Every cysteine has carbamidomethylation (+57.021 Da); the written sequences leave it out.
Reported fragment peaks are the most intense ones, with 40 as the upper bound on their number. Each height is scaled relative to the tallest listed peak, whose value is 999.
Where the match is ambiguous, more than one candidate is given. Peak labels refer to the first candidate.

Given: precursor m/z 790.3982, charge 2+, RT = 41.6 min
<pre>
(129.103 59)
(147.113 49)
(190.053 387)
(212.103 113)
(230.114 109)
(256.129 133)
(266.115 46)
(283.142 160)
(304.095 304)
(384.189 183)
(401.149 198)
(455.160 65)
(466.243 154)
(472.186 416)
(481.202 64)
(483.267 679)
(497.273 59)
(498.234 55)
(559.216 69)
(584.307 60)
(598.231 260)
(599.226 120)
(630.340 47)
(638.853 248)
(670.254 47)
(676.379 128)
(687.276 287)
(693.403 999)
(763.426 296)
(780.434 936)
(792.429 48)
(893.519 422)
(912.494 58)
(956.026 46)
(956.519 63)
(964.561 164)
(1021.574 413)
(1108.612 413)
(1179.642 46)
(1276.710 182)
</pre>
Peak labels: 190.05 (b1) | 212.10 (y2-H2O) | 230.11 (y2) | 256.13 (int. PAS) | 283.14 (int. NPA) | 304.10 (b2) | 384.19 (int. PASGA) | 401.15 (b3) | 455.16 (b4-NH3) | 466.24 (y4-NH3) | 472.19 (b4) | 483.27 (y4) | 497.27 (int. PASGAL) | 559.22 (b5) | 598.23 (b6-H2O) | 630.34 (y13-NH3(2+)) | 638.85 (y13(2+)) | 670.25 (b7-NH3) | 676.38 (y6-NH3) | 687.28 (b7) | 693.40 (y6) | 780.43 (y7) | 893.52 (y8) | 964.56 (y9) | 1021.57 (y10) | 1108.61 (y11) | 1179.64 (y12) | 1276.71 (y13)
Sequences that fit: {"(+42.01)-M(+15.99)NPASGALSPLPRPN": 0.99}
Modifications: acetylation on the N-terminus and oxidation on M1 | Intensity explained: 89% | Bonds covered: 11 of 14 | Species: Homo sapiens

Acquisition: The sample was taken from Homo sapiens. These are HCD spectra.